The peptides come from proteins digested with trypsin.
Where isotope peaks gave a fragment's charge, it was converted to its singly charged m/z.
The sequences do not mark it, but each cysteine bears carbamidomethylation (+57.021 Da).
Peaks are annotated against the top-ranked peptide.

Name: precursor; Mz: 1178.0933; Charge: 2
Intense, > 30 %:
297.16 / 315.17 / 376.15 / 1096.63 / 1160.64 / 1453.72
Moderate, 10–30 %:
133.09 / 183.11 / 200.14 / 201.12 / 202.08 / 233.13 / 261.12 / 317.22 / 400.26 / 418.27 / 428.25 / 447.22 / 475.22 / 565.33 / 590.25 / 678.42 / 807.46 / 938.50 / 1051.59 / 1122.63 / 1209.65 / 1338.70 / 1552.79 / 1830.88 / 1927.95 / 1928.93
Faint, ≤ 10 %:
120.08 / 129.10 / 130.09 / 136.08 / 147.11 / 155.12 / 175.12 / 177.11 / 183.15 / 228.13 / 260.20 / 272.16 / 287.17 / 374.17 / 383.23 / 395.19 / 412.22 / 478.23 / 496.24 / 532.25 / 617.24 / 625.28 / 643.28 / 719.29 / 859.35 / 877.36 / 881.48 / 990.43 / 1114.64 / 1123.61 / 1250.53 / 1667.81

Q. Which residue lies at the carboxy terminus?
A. It is lysine (K).

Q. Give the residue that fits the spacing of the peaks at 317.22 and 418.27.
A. A difference of 101.05 is observed; it matches threonine (T), residue mass 101.05.

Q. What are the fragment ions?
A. y1 (147.11), y2 (260.20), y3 (317.22), y4 (418.27), y5 (565.33), y6 (678.42), y7 (807.46), y8 (938.50), y9 (1051.59), y10 (1122.63), y11 (1209.65), y12 (1338.70), y13 (1453.72), y14 (1552.79), y15 (1667.81), y16 (1830.88), b2 (201.12), b3 (315.17), b4 (428.25), y1-H2O (129.10), y1-NH3 (130.09), y4-H2O (400.26), b2-H2O (183.11), b3-H2O (297.16), a3 (287.17), internal NL-CO (200.14), internal SN (202.08), internal NL (228.13), internal PY-CO (233.13), internal PY (261.12), internal SAI (272.16), internal IME (374.17), internal PYD (376.15), internal SNLP (412.22), internal PYDV (475.22), internal PYDVD (590.25), internal PYDVDE (719.29), immonium F (120.08), immonium Y (136.08)

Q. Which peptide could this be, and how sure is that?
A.
- ISNLPYDVDESAIMELFTGLK, 99%

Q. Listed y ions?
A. y1, y2, y3, y4, y5, y6, y7, y8, y9, y10, y11, y12, y13, y14, y15 and y16.

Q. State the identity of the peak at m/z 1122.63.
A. It is y10 at m/z 1122.63: the last 10 residues (AIMELFTGLK), charge 1+.

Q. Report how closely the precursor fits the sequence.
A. The theoretical m/z is 1178.0931, which gives an error of +0.2 ppm.